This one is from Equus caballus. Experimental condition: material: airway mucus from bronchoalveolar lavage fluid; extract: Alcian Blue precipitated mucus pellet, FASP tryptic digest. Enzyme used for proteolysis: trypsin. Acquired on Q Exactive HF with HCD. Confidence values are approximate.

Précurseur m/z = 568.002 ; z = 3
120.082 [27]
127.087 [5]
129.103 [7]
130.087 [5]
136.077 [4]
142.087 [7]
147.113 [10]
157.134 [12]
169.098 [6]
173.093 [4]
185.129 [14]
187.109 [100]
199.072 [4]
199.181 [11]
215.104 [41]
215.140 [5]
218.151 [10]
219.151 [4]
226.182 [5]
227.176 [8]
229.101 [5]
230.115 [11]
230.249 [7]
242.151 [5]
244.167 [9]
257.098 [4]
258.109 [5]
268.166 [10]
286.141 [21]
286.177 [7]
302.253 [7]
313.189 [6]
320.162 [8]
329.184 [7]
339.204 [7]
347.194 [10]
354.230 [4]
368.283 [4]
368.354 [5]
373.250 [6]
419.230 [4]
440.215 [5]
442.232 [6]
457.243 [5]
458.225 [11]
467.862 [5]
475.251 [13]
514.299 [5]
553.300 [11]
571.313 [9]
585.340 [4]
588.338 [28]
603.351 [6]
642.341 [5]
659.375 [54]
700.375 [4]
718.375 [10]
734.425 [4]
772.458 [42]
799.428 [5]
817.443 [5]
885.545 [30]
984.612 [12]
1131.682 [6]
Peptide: DVALTAFVLIALQEAK
Estimated probability: 99%
Alternative assignments: none
Molecular formula: C79H132N18O23; Theoretical neutral mass: 1700.9713 Da; Share of listed intensity explained: 82%; Bond coverage: 12 of 15; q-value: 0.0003; Taxon: Equus caballus; Order not fixed by the main ion series: D1-V2, L4-A6
Annotation: 187.109 is a2 | 659.375 is y6 | 772.458 is y7 | 215.104 is b2 | 885.545 is y8 | 588.338 is y5 | 120.082 is immonium F | 286.141 is b3 | 185.129 is AL internal | 475.251 is y4 | 157.134 is AL-28 internal | 984.612 is y9 | 553.300 is b6-18 | 199.181 is LI-28 internal | 230.115 is QE-28 internal | 458.225 is y4-17 | 718.375 is b7 | 218.151 is y2 | 268.166 is ALT-18 internal | 347.194 is y3 | 147.113 is y1 | 571.313 is b6 | 320.162 is TAF internal | 227.176 is LI internal | 329.184 is y3-18 | 129.103 is y1-18 | 286.177 is ALT internal | 1131.682 is y10 | 442.232 is ALQE internal | 313.189 is ALQ internal | 242.151 is LQ internal | 258.109 is QE internal | 215.140 is LT internal | 130.087 is y1-17 | 457.243 is y4-18 | 817.443 is b8 | 173.093 is TA internal | 419.230 is TAFV internal | 700.375 is b7-18